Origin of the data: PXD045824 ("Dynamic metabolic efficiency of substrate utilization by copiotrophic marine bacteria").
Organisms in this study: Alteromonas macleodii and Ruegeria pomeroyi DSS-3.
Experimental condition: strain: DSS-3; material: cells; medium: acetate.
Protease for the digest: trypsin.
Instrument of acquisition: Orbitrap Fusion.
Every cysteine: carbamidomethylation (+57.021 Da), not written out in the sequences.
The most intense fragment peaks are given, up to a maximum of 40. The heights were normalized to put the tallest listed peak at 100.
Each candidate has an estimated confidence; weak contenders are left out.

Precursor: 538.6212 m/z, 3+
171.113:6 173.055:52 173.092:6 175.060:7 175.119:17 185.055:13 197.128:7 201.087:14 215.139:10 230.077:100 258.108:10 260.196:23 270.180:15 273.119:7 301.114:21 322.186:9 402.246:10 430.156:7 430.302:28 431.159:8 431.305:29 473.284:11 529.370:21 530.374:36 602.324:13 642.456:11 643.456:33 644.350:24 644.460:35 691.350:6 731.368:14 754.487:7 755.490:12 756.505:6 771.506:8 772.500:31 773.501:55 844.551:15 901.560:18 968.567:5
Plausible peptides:
#1 AQADTLVALEEAGAVR (high)
Molecular formula: C68H116N20O25
Calculated mass: 1612.8420 Da
Matched intensity: 9%
Cleavages seen: 5 of 15
Organism: Ruegeria pomeroyi
Measured neutral mass: 1612.842 Da
Order not fixed by the main ion series: A1-L9, G13-V15
Explained peaks: 175.119 y1, 402.246 y4, 473.284 y5, 602.324 y6, 731.368 y7